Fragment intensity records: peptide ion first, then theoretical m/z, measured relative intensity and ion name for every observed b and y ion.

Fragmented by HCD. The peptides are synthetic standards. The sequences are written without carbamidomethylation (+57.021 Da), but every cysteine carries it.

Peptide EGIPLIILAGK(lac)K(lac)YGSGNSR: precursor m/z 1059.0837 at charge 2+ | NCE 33
175.119 (243) y1
187.071 (83) b2
262.151 (42) y2
300.155 (116) b3
397.208 (91) b4
433.215 (62) y4
510.292 (172) b5
520.247 (53) y5
577.269 (202) y6
623.376 (134) b6
736.460 (78) b7
740.332 (219) y7
940.448 (209) y8
1140.564 (159) y9
1197.586 (1000) y10
1268.623 (776) y11
1381.707 (815) y12
1494.791 (657) y13
1607.875 (190) y14
1818.012 (80) y16

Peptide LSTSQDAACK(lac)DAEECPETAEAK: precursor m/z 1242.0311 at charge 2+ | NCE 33
347.193 (155) y3
418.230 (173) y4
519.277 (348) y5
745.373 (1000) y7
1091.449 (318) y19^2+

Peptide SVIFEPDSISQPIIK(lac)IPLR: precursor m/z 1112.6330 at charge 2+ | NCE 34
175.119 (777) y1
187.108 (417) b2
288.203 (203) y2
300.192 (403) b3
385.256 (418) y3
447.260 (106) b4
498.340 (151) y4
698.456 (149) y5
1021.677 (1000) y8
1149.735 (181) y9
1236.767 (530) y10
1349.851 (105) y11
1648.963 (870) y14

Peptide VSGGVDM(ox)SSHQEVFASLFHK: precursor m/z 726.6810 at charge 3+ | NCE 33
147.113 (880) y1
187.108 (611) b2
284.172 (650) y2
301.151 (295) b4
431.240 (230) y3
544.324 (108) y4
631.356 (346) y5
671.849 (117) y11^2+
702.393 (352) y6
758.881 (126) y13^2+
832.398 (176) y14^2+
849.462 (490) y7
889.912 (769) y15^2+
939.446 (179) y16^2+
948.530 (137) y8
967.957 (220) y17^2+
996.468 (625) y18^2+
1039.984 (839) y19^2+
1077.573 (241) y9
1205.631 (1000) y10

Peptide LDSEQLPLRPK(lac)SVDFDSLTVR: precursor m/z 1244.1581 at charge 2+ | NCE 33
175.119 (586) y1
229.118 (92) b2
274.187 (36) y2
316.150 (93) b3
488.319 (54) y4
573.251 (116) b5
575.351 (1000) y5
686.336 (51) b6
690.378 (41) y6
837.446 (494) y7
952.473 (46) y8
1022.065 (78) y17^2+
1052.573 (142) b9
1130.103 (737) y19^2+
1138.574 (45) y10
1435.743 (269) y12
1436.774 (229) b12
1650.870 (309) b14
1912.965 (243) b16